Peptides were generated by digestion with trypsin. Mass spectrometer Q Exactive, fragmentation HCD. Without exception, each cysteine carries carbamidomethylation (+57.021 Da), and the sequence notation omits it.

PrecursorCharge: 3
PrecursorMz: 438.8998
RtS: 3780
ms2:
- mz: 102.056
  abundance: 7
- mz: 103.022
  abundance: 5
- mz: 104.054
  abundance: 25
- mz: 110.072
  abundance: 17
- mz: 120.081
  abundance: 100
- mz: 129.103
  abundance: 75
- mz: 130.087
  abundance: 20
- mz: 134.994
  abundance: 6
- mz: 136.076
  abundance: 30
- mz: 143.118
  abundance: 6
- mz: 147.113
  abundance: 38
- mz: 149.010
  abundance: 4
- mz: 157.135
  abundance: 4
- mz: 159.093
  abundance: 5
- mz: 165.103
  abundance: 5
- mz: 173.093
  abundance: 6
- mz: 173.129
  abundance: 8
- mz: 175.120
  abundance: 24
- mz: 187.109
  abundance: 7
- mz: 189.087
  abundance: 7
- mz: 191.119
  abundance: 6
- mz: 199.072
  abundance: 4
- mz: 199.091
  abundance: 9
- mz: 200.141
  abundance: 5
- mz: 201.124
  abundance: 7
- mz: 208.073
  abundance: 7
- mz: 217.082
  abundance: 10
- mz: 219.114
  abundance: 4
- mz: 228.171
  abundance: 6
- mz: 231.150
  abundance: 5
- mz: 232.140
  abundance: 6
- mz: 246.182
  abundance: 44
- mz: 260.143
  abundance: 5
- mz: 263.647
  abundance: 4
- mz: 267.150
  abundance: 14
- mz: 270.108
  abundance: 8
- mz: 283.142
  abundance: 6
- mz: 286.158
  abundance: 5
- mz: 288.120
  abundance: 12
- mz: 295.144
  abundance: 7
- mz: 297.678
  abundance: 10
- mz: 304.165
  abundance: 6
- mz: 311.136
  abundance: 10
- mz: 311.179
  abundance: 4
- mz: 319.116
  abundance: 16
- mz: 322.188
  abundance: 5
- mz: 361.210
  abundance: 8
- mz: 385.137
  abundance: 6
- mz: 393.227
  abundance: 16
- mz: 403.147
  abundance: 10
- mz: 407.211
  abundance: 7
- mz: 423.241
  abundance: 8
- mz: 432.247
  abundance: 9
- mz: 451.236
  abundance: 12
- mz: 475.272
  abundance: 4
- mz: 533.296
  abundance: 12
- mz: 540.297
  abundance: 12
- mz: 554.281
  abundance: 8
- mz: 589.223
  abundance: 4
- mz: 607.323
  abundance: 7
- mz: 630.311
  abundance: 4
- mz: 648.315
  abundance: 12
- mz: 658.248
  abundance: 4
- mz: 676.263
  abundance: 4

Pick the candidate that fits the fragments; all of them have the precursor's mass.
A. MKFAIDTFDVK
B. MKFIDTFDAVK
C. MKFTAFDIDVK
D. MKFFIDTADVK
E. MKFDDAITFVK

MKFFIDTADVK, option D. Ion matches (b and y): 5 for A, 5 for B, 5 for C, 10 for D and 4 for E.

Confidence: firm
Peak assignments:
ion	m/z
immonium M	104.054
immonium F	120.081
y1-18	129.103
y1-17	130.087
y1	147.113
y2-18	228.171
y2	246.182
b2	260.143
y5(2+)	267.150
internal DTA-18	270.108
internal DTA	288.120
y3	361.210
internal DTAD	403.147
b3	407.211
internal KFF	423.241
y4	432.247
y5	533.296
b4	554.281
y6-18	630.311
y6	648.315